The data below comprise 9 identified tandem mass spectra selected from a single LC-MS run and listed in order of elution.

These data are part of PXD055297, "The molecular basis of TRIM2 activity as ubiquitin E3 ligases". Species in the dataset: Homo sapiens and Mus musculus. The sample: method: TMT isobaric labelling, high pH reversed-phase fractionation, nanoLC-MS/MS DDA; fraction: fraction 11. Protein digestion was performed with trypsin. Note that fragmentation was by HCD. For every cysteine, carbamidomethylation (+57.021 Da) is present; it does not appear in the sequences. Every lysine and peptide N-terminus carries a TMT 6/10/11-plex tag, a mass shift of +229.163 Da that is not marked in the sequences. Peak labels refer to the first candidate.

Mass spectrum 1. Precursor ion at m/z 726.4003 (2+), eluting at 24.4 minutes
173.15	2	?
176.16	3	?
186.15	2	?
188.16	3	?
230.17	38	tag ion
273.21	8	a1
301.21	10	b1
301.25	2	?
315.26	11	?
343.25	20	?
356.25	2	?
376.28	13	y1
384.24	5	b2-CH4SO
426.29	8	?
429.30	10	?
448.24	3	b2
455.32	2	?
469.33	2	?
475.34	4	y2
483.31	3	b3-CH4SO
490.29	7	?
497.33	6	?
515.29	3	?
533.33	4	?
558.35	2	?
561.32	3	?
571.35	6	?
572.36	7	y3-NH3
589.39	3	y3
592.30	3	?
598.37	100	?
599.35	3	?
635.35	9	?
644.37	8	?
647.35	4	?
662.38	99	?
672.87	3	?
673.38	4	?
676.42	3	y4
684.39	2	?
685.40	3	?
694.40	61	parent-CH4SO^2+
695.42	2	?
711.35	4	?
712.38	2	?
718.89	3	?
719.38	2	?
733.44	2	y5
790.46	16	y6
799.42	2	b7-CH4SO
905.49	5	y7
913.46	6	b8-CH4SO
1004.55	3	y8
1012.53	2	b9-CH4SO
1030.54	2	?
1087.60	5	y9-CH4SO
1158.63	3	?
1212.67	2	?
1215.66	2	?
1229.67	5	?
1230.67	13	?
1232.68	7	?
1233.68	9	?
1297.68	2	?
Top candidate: AM[Oxidation]VDGGSNVK - very likely, 90%
PTMs: oxidation on M2 | Calculated monoisotopic mass: 1450.7856 Da | Cleavages seen: 9 of 9 | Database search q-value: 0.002

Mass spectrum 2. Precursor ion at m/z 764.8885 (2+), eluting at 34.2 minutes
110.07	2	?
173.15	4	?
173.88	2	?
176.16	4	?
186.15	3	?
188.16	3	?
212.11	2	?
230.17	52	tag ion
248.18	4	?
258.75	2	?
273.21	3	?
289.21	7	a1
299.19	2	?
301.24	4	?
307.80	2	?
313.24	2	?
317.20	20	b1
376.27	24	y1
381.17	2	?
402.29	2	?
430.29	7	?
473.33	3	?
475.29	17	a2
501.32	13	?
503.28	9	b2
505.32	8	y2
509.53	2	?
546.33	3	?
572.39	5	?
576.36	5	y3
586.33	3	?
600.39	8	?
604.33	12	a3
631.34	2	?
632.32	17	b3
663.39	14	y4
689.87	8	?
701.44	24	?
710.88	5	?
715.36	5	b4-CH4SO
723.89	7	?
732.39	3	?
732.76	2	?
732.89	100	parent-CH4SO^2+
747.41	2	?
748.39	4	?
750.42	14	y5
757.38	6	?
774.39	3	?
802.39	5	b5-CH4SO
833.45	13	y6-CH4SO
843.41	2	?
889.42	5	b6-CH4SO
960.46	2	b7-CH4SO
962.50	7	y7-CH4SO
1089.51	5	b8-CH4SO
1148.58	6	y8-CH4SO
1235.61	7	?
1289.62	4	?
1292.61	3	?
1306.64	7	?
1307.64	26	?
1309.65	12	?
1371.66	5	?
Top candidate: SWEM[Oxidation]SSAEK - near certain, 99%
PTMs: oxidation on M4 | Calculated monoisotopic mass: 1527.7645 Da | Cleavages seen: 8 of 8 | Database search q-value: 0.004 | Protein's organism: Mus musculus

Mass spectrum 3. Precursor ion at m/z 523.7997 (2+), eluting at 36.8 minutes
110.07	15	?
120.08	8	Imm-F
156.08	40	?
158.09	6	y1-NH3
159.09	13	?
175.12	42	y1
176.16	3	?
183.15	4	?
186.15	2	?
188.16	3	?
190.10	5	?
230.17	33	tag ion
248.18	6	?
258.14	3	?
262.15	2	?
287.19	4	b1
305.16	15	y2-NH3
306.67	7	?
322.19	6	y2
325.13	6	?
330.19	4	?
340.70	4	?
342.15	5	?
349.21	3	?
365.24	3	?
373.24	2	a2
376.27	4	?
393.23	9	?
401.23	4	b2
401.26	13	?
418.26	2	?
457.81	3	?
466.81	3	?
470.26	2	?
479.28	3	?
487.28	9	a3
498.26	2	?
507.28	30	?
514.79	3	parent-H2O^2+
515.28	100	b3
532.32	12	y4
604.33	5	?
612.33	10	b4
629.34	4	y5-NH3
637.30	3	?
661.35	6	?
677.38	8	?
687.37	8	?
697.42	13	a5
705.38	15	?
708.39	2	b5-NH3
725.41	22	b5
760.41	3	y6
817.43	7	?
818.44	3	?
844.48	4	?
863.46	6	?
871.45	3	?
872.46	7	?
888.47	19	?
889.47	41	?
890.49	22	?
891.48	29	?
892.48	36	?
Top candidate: GNNPIFR - near certain, 99%
PTMs: only the fixed ones | Calculated monoisotopic mass: 1045.5872 Da | Cleavages seen: 6 of 6 | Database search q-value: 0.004

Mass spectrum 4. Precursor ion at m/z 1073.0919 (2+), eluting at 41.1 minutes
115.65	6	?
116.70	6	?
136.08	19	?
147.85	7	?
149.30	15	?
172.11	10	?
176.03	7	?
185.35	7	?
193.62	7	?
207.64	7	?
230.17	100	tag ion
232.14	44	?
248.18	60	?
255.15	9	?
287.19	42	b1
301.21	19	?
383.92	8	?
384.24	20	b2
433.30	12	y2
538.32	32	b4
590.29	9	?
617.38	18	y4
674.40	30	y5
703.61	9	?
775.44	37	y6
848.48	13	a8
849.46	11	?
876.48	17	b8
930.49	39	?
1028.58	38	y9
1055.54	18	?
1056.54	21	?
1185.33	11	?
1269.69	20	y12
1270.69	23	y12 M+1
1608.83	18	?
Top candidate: GPPGPPGSPGSPGVTGPSGK - very likely, 90%
PTMs: only the fixed ones | Calculated monoisotopic mass: 2144.1632 Da | Cleavages seen: 9 of 19 | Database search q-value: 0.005

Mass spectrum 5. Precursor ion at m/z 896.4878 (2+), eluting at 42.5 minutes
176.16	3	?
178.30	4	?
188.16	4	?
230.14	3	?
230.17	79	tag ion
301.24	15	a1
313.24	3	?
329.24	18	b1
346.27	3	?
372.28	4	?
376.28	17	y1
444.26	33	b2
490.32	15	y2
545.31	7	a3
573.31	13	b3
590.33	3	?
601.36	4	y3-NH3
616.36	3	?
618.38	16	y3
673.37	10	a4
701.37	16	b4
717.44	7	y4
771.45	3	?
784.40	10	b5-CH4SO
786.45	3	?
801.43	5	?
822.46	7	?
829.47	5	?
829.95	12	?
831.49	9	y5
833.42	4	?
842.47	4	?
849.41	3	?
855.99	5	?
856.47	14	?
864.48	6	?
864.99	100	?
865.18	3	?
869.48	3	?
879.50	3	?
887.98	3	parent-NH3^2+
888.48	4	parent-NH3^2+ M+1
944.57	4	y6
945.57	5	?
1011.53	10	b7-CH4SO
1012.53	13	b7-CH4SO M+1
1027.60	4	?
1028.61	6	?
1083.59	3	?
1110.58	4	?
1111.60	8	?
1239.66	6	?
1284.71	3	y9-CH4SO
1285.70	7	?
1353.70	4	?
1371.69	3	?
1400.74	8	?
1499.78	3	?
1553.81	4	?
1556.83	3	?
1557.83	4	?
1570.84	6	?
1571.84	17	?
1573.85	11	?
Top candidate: VDEQM[Oxidation]LNVQNK - near certain, 99%
PTMs: oxidation on M5 | Calculated monoisotopic mass: 1790.9602 Da | Cleavages seen: 10 of 10 | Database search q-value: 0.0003

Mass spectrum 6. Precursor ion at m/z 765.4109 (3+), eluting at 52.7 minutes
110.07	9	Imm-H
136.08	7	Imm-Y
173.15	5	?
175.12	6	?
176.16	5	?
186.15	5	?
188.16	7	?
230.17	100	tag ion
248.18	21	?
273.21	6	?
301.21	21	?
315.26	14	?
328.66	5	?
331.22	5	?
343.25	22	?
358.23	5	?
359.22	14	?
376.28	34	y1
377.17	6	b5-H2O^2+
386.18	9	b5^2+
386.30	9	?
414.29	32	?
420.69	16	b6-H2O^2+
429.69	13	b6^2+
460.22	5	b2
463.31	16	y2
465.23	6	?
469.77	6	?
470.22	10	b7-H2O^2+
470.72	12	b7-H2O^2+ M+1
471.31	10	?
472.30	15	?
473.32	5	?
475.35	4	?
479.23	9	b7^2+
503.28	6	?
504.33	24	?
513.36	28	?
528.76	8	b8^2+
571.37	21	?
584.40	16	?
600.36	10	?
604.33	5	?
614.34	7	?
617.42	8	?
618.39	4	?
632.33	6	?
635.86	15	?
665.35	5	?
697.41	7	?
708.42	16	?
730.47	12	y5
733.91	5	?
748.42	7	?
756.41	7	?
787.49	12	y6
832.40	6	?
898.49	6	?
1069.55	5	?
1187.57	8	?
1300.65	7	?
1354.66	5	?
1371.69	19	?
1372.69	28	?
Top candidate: DDSHSSVVYSSIGPGISK via the M+1 peak - near certain, 99%
PTMs: only the fixed ones | Calculated monoisotopic mass: 2292.2003 Da | Cleavages seen: 9 of 17 | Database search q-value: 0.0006 | Protein's organism: Mus musculus

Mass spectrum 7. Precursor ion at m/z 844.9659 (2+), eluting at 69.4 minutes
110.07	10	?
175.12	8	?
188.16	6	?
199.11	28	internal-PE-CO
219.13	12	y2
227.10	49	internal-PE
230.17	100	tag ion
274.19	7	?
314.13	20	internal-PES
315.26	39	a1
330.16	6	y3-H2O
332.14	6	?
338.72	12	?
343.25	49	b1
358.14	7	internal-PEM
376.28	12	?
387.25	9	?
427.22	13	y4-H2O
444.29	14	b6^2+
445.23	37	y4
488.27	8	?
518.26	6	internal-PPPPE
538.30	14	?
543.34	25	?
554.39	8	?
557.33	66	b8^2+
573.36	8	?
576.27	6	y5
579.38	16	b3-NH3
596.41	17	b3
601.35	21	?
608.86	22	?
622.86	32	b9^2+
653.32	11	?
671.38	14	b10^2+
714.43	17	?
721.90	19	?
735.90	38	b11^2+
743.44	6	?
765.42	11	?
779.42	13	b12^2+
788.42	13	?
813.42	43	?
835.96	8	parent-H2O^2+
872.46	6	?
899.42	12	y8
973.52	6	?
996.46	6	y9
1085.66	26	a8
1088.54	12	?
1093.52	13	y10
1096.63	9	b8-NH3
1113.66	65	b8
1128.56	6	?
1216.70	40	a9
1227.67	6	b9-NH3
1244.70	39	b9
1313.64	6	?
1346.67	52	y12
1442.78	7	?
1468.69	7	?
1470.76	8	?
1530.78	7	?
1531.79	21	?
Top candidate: LPRPPPPEMPESL - near certain, 99%
PTMs: only the fixed ones | Calculated monoisotopic mass: 1687.9170 Da | Cleavages seen: 10 of 12 | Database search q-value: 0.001

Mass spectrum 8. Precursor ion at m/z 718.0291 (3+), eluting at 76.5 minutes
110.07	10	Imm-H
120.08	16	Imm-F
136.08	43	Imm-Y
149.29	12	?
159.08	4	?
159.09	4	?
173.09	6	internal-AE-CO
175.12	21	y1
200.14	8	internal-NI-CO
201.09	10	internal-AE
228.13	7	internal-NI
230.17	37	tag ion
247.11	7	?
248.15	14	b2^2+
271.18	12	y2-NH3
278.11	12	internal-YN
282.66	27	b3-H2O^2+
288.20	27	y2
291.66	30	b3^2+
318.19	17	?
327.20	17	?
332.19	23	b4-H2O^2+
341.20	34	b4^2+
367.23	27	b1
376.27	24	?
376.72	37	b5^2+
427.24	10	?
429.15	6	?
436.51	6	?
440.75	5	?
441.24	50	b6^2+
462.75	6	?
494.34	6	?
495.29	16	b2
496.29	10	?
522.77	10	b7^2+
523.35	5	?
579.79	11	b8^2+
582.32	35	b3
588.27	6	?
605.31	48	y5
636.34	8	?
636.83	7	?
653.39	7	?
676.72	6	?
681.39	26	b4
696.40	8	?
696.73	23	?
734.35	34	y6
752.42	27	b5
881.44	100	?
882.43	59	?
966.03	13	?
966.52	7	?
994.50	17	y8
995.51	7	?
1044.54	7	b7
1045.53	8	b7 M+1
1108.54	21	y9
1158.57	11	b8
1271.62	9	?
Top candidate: HQSVAEYNIFEGMELR - near certain, 99%
PTMs: only the fixed ones | Calculated monoisotopic mass: 2151.0622 Da | Cleavages seen: 12 of 15 | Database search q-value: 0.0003 | Protein's organism: Mus musculus

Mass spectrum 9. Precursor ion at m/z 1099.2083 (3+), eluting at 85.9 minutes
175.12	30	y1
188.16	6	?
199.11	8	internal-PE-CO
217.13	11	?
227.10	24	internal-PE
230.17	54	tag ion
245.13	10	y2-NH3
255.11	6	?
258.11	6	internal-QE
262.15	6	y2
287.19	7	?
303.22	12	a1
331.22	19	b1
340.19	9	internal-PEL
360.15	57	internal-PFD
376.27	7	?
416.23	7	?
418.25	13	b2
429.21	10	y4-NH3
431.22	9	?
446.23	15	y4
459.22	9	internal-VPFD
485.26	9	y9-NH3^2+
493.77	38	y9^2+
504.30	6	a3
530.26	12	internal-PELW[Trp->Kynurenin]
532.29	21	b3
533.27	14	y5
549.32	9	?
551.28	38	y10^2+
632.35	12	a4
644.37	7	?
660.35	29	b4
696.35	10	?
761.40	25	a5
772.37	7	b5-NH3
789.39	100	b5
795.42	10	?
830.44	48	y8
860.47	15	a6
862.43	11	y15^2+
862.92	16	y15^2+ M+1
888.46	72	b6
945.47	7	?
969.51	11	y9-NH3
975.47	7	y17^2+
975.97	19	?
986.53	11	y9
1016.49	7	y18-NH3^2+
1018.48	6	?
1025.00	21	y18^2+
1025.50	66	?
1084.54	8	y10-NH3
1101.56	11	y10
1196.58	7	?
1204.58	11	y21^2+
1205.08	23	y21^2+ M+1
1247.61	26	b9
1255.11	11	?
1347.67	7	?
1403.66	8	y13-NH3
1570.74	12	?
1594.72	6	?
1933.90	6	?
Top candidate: TSNQEVPFDVPELW[Trp->Kynurenin]FGDDRPSLSPSSR - very likely, 85%
PTMs: oxidation to kynurenine on W14 | Calculated monoisotopic mass: 3294.5996 Da | Cleavages seen: 16 of 26 | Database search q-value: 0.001 | Protein's organism: Mus musculus